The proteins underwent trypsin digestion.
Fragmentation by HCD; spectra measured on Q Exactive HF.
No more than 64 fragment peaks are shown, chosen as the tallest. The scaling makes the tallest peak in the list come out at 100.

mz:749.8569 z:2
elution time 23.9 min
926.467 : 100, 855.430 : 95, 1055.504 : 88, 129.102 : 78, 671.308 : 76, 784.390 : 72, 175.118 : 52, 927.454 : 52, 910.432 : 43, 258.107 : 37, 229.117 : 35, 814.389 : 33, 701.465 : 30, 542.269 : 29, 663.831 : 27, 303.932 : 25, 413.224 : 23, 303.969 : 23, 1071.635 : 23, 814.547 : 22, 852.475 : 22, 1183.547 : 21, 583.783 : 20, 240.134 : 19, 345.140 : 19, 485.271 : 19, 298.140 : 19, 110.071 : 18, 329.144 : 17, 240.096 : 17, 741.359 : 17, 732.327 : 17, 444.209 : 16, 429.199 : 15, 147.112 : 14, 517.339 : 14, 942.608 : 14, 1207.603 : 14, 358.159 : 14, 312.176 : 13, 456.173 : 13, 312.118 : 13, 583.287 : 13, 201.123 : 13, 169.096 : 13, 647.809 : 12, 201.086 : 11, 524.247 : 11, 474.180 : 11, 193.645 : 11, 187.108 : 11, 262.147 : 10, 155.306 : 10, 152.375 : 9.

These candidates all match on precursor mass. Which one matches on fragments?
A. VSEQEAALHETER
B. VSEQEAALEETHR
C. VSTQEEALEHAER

It is B, VSEQEAALEETHR. Matched b and y ions stand at 9 for A, 11 for B and 2 for C.

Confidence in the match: 0.99
Fragment assignments: 175.118 [y1 +R] | 312.176 [y2 +H] | 413.224 [y3 +T] | 542.269 [y4 +E] | 671.308 [y5 +E] | 784.390 [y6 +L] | 855.430 [y7 +A] | 926.467 [y8 +A] | 1055.504 [y9 +E] | 187.108 [b2 +VS] | 444.209 [b4 +EQ] | 583.287 [y10-H2O^2+] | 647.809 [y11-H2O^2+] | 169.096 [b2-H2O] | 298.140 [b3-H2O] | 201.086 [int EA] | 240.096 [int EQ-H2O] | 258.107 [int EQ] | 329.144 [int QEA] | 345.140 [int SEQ] | 474.180 [int SEQE] | 110.071 [immonium H]
Apparently also in the isolation window: LDEAEQLALKGGKK [z=2] - 147.112 [y1] | 229.117 [b2] | 358.159 [b3] | 429.199 [b4] | 701.465 [y7] | 814.547 [y8] | 942.608 [y9]